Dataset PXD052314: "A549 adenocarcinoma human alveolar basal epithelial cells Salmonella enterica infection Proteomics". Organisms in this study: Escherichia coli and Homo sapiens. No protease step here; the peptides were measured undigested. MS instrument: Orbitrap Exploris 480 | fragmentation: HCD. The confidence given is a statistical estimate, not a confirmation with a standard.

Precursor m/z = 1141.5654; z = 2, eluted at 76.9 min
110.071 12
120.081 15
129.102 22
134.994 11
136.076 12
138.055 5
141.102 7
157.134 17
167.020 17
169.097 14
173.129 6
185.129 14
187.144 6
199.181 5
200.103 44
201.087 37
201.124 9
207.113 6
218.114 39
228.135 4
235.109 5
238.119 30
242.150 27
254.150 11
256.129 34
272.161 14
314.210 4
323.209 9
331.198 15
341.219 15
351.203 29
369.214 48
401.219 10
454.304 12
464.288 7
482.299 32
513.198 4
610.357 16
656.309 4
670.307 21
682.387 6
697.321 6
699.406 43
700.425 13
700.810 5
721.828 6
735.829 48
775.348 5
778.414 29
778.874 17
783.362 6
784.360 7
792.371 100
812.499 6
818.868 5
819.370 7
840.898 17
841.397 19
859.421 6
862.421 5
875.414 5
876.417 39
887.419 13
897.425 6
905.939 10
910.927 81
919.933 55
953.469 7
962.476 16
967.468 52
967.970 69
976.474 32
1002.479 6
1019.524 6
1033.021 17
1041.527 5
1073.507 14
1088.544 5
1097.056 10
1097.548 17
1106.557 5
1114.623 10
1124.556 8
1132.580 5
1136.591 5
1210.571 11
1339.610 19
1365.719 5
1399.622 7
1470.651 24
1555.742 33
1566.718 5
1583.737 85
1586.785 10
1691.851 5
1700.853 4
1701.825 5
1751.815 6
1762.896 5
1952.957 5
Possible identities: {"ALSFYDGYRHEMLPASLIQA": 0.99}
PTMs: none; Formula: C104H156N26O30S; Calculated mass: 2281.1201 Da; Precursor error: -1.7 ppm; Source protein: 6-phosphogluconate dehydrogenase, decarboxylating (PGD, P52209); Residues: 426-445; Stretches of unproven order: A1-L2, F4-Y5, G7-R9
Peak identities:
| m/z | ion |
|---|---|
| 792.371 | b13^2+ |
| 1583.737 | b13 |
| 910.927 | b16-H2O^2+ |
| 967.970 | b17-NH3^2+ |
| 919.933 | b16^2+ |
| 967.468 | b17-H2O^2+ |
| 369.214 | LPAS internal |
| 735.829 | b12^2+ |
| 200.103 | y2-H2O |
| 699.406 | y7 |
| 876.417 | b15^2+ |
| 218.114 | y2 |
| 201.087 | y2-NH3 |
| 256.129 | PAS internal |
| 1555.742 | a13 |
| 976.474 | b17^2+ |
| 482.299 | PASLI internal |
| 238.119 | PAS-H2O internal |
| 242.150 | IQ internal |
| 1470.651 | b12 |
| 670.307 | b11^2+ |
| 841.397 | b14^2+ isotope |
| 1339.610 | b11 |
| 840.898 | b14^2+ |
| 1097.548 | y19-NH3^2+ |
| 157.134 | a2 |
| 1033.021 | b18^2+ |
| 610.357 | PASLIQ internal |
| 331.198 | y3 |
| 120.081 | Imm-F |
| 169.097 | PA internal |
| 272.161 | b3 |
| 185.129 | b2 |
| 1073.507 | b9 |
| 136.076 | Imm-Y |
| 110.071 | Imm-H |
| 1210.571 | b10 |
| 254.150 | b3-H2O |
| 1097.056 | b19^2+ |
| 401.219 | b4-H2O |
| 201.124 | LS internal |
| 141.102 | PA-CO internal |
| 1751.815 | b15 |
| 697.321 | b6 |
| 783.362 | b13-H2O^2+ |
| 207.113 | SF-CO internal |
| 173.129 | LS-CO internal |
| 1566.718 | b13-NH3 |
| 235.109 | SF internal |
| 1700.853 | y15 |
| 513.198 | SFYD internal |
| 314.210 | SLI internal |